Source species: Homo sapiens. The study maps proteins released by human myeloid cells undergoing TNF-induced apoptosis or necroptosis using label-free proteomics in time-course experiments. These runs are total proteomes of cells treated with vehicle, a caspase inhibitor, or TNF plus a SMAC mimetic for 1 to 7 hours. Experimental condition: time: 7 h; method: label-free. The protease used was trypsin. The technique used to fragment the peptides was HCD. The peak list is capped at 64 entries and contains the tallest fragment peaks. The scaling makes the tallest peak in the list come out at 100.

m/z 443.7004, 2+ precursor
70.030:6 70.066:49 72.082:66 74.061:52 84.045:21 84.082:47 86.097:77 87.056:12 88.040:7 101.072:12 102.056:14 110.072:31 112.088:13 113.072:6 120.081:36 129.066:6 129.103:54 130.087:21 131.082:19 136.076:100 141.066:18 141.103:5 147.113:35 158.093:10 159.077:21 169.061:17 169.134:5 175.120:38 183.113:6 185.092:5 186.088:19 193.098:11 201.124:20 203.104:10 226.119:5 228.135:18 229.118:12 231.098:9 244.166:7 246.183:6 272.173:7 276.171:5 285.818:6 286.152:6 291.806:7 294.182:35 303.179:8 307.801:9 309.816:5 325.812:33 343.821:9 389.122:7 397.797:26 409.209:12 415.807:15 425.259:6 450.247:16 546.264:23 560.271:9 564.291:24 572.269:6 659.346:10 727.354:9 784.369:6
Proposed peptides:
1) ANEYDFK (0.99)
Error: -0.7 ppm; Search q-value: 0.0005; Source protein: Nuclear pore complex protein Nup133 (NUP133, Q8WUM0); Location: 1043-1049; Taxon: Homo sapiens; Neutral mass: 885.386 Da; Order not shown by the fragments: A1-N2
Assignments:
147.113 y1+
294.182 y2+
409.209 y3+
572.269 y4+
186.088 b2+
129.103 y1-H2O+
130.087 y1-NH3+
276.171 y2-H2O+
169.061 b2-NH3+
158.093 a2+
84.045 imm E-H2O
84.082 imm K-NH3
87.056 imm N
88.040 imm D
102.056 imm E
120.081 imm F
136.076 imm Y